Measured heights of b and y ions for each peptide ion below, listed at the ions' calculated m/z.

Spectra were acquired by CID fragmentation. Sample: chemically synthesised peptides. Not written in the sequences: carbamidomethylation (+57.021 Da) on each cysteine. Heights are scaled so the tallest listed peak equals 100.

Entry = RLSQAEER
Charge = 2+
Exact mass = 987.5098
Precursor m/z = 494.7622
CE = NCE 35
[832.416,13.0%] [y7],
[814.405,33.0%] [b7],
[719.332,7.0%] [y6],
[685.363,100.0%] [b6],
[632.300,5.0%] [y5],
[556.320,9.0%] [b5],
[504.241,3.0%] [y4],
[485.283,40.0%] [b4],
[433.204,2.0%] [y3],
[416.712,37.0%] [y7++],
[407.706,2.0%] [b7++],
[360.170,7.0%] [y6++],
[357.224,6.0%] [b3],
[343.185,1.0%] [b6++],
[304.162,92.0%] [y2],
[278.664,2.0%] [b5++],
[270.192,3.0%] [b2],
[252.624,2.0%] [y4++],
[175.119,28.0%] [y1]
$$$$

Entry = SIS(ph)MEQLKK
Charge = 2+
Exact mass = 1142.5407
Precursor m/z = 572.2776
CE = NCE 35
[997.442,10.0%] [b8],
[943.432,37.0%] [y7],
[869.347,7.0%] [b7],
[776.433,68.0%] [y6],
[756.263,4.0%] [b6],
[645.393,26.0%] [y5],
[628.205,8.0%] [b5],
[528.762,14.0%] [y8++],
[516.350,22.0%] [y4],
[499.162,7.0%] [b4],
[472.220,100.0%] [y7++],
[388.292,17.0%] [y3],
[368.122,12.0%] [b3],
[323.200,1.0%] [y5++],
[275.208,12.0%] [y2],
[201.123,19.0%] [b2]
$$$$

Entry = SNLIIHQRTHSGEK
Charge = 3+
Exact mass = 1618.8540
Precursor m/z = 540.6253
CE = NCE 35
[942.475,3.0%] [y8],
[814.417,2.0%] [y7],
[766.918,2.0%] [y13++],
[737.381,20.0%] [b13++],
[709.897,83.0%] [y12++],
[678.393,5.0%] [b6],
[658.315,4.0%] [y6],
[653.355,100.0%] [y11++],
[644.349,10.0%] [b11++],
[600.833,3.0%] [b10++],
[596.813,95.0%] [y10++],
[557.268,3.0%] [y5],
[532.304,9.0%] [b9++],
[481.780,2.0%] [b8++],
[471.741,12.0%] [y8++],
[428.250,7.0%] [b4],
[420.209,2.0%] [y4],
[339.700,7.0%] [b6++],
[315.166,18.0%] [b3],
[202.082,20.0%] [b2],
[167.092,1.0%] [y3++]
$$$$

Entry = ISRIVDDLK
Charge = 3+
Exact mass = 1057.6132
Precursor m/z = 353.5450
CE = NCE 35
[569.377,2.0%] [b5],
[490.251,6.0%] [y4],
[473.272,100.0%] [y8++],
[470.309,1.0%] [b4],
[456.761,2.0%] [b8++],
[429.756,7.0%] [y7++],
[400.219,57.0%] [b7++],
[375.224,2.0%] [y3],
[342.706,2.0%] [b6++],
[285.192,4.0%] [b5++],
[260.197,36.0%] [y2],
[201.123,2.0%] [b2],
[147.113,2.0%] [y1],
[130.602,1.0%] [y2++]
$$$$

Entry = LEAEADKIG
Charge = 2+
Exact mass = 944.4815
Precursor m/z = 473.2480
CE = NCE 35
[870.457,2.0%] [b8],
[832.405,4.0%] [y8],
[757.373,33.0%] [b7],
[703.362,100.0%] [y7],
[632.325,16.0%] [y6],
[629.278,5.0%] [b6],
[514.251,3.0%] [b5],
[503.282,17.0%] [y5],
[443.214,10.0%] [b4],
[435.732,40.0%] [b8++],
[432.245,10.0%] [y4],
[416.706,4.0%] [y8++],
[379.190,4.0%] [b7++],
[352.185,3.0%] [y7++],
[317.218,4.0%] [y3],
[314.171,12.0%] [b3],
[243.134,48.0%] [b2],
[189.123,4.0%] [y2]
$$$$